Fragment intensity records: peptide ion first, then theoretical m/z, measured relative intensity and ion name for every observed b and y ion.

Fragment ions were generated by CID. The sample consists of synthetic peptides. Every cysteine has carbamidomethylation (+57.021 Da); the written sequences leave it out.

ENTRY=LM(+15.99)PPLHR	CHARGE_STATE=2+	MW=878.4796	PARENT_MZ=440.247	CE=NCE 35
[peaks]
175.119	2 [y1]
261.127	22 [b2]
310.187	23 [y5 2+]
312.178	1 [y2]
353.191	1 [b6 2+]
358.180	1 [b3]
383.705	8 [y6 2+]
425.262	3 [y3]
455.232	1 [b4]
522.315	2 [y4]
568.316	1 [b5]
619.367	100 [y5]
705.375	1 [b6]
766.403	1 [y6]

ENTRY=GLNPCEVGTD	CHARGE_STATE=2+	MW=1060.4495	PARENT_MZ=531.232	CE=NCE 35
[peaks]
171.113	27 [b2]
235.092	1 [y2]
285.156	100 [b3]
292.114	4 [y3]
382.208	4 [b4]
391.182	8 [y4]
520.225	9 [y5]
542.239	9 [b5]
671.282	29 [b6]
680.256	4 [y6]
770.350	18 [b7]
777.308	78 [y7]
827.372	1 [b8]
891.351	34 [y8]
928.419	3 [b9]

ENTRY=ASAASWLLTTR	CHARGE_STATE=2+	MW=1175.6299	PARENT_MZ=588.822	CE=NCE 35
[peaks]
175.119	4 [y1]
230.114	6 [b3]
276.167	27 [y2]
301.151	13 [b4]
302.195	1 [y5 2+]
377.214	100 [y3]
388.183	14 [b5]
395.235	1 [y6 2+]
438.751	2 [y7 2+]
474.269	3 [y8 2+]
490.298	71 [y4]
509.788	18 [y9 2+]
553.304	4 [y10 2+]
574.262	25 [b6]
603.382	53 [y5]
687.346	37 [b7]
789.462	48 [y6]
800.430	49 [b8]
876.494	64 [y7]
901.478	17 [b9]
947.531	20 [y8]
1002.525	4 [b10]
1018.568	8 [y9]
1105.600	1 [y10]

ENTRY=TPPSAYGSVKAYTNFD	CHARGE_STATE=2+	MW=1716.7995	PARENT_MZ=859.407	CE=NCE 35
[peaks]
281.113	9 [y2]
296.160	2 [b3]
383.193	6 [b4]
395.156	6 [y3]
454.230	13 [b5]
479.237	3 [y8 2+]
496.204	10 [y4]
530.277	2 [b11 2+]
551.264	2 [y10 2+]
617.293	28 [b6]
659.267	9 [y5]
662.333	7 [b13 2+]
668.314	4 [y12 2+]
674.314	10 [b7]
719.354	19 [b14 2+]
730.304	13 [y6]
760.357	86 [y14 2+]
761.346	15 [b8]
792.888	75 [b15 2+]
808.883	100 [y15 2+]
860.415	1 [b9]
957.468	13 [y8]
988.510	14 [b10]
1044.500	21 [y9]
1059.547	20 [b11]
1101.521	57 [y10]
1222.610	52 [b12]
1264.584	39 [y11]
1323.658	24 [b13]
1335.622	11 [y12]
1422.654	10 [y13]
1437.701	9 [b14]
1519.706	47 [y14]

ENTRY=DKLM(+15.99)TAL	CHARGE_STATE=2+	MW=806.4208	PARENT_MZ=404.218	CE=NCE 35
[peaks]
132.102	25 [y1]
203.139	7 [y2]
244.129	11 [b2]
303.152	3 [b5 2+]
304.187	32 [y3]
338.670	67 [b6 2+]
346.704	1 [y6 2+]
357.213	6 [b3]
451.222	6 [y4]
504.249	38 [b4]
564.306	28 [y5]
605.296	15 [b5]
676.333	100 [b6]
692.401	1 [y6]

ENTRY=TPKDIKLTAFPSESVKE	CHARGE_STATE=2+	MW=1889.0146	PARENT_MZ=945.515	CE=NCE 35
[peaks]
276.155	4 [y2]
327.203	3 [b3]
375.224	2 [y3]
442.230	13 [b4]
449.274	1 [b8 2+]
462.256	8 [y4]
497.248	1 [y9 2+]
555.314	22 [b5]
558.327	1 [b10 2+]
591.298	2 [y5]
604.314	1 [y11 2+]
650.369	2 [b12 2+]
668.361	3 [y12 2+]
678.330	6 [y6]
683.409	12 [b6]
714.890	4 [b13 2+]
724.903	4 [y13 2+]
758.406	9 [b14 2+]
775.383	98 [y7]
782.417	13 [y14 2+]
796.493	23 [b7]
807.940	35 [b15 2+]
846.464	100 [y15 2+]
871.988	60 [b16 2+]
894.991	13 [y16 2+]
897.540	22 [b8]
922.452	46 [y8]
968.578	29 [b9]
993.489	29 [y9]
1094.536	45 [y10]
1115.646	76 [b10]
1207.620	42 [y11]
1212.699	4 [b11]
1299.731	3 [b12]
1335.715	28 [y12]
1428.773	12 [b13]
1448.800	26 [y13]
1515.805	3 [b14]
1563.826	19 [y14]
1614.874	15 [b15]
1691.921	2 [y15]

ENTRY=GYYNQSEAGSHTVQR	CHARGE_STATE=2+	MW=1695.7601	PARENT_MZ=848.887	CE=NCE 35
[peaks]
303.178	13 [y2]
384.155	6 [b3]
402.246	15 [y3]
428.225	1 [y8 2+]
492.746	2 [y9 2+]
498.198	6 [b4]
503.294	50 [y4]
536.263	4 [y10 2+]
597.744	3 [b11 2+]
600.292	11 [y11 2+]
626.257	9 [b5]
640.353	45 [y5]
648.268	5 [b12 2+]
657.313	35 [y12 2+]
697.802	13 [b13 2+]
713.289	10 [b6]
727.385	31 [y6]
738.845	69 [y13 2+]
784.406	94 [y7]
820.377	4 [y14 2+]
842.332	2 [b7]
855.443	54 [y8]
913.369	6 [b8]
970.390	3 [b9]
984.486	48 [y9]
1057.422	6 [b10]
1071.518	100 [y10]
1194.481	28 [b11]
1199.576	30 [y11]
1295.529	15 [b12]
1313.619	15 [y12]
1394.597	14 [b13]
1476.683	2 [y13]
1522.656	22 [b14]

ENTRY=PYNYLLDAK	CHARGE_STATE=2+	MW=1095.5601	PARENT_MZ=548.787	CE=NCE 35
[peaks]
218.150	33 [y2]
261.123	20 [b2]
280.176	1 [y5 2+]
333.177	11 [y3]
361.708	1 [y6 2+]
375.166	19 [b3]
418.729	1 [y7 2+]
446.261	13 [y4]
500.261	1 [y8 2+]
538.230	7 [b4]
559.345	16 [y5]
651.314	9 [b5]
722.408	27 [y6]
764.398	8 [b6]
836.451	100 [y7]
879.425	54 [b7]
950.462	2 [b8]
999.515	27 [y8]

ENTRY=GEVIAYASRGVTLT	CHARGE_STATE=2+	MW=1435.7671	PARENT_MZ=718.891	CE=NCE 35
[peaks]
233.150	3 [y2]
286.140	3 [b3]
334.197	17 [y3]
367.214	1 [y7 2+]
399.224	2 [b4]
433.266	1 [y4]
470.261	5 [b5]
474.251	1 [b9 2+]
484.264	1 [y9 2+]
490.287	5 [y5]
502.762	1 [b10 2+]
552.296	9 [b11 2+]
576.325	3 [y11 2+]
602.820	33 [b12 2+]
625.859	1 [y12 2+]
633.324	7 [b6]
646.388	14 [y6]
659.362	67 [b13 2+]
690.380	4 [y13 2+]
704.361	8 [b7]
733.420	12 [y7]
791.393	6 [b8]
804.457	9 [y8]
947.495	16 [b9]
967.521	11 [y9]
1004.516	4 [b10]
1038.558	6 [y10]
1103.584	100 [b11]
1151.642	2 [y11]
1204.632	22 [b12]
1250.710	1 [y12]
1317.716	1 [b13]

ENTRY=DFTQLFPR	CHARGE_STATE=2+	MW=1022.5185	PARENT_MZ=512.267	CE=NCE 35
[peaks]
175.119	6 [y1]
263.103	23 [b2]
272.172	64 [y2]
330.695	1 [y5 2+]
364.150	17 [b3]
381.219	32 [y6 2+]
419.240	100 [y3]
454.753	3 [y7 2+]
492.209	6 [b4]
532.324	45 [y4]
605.293	36 [b5]
660.383	13 [y5]
752.361	35 [b6]
761.430	30 [y6]
849.414	2 [b7]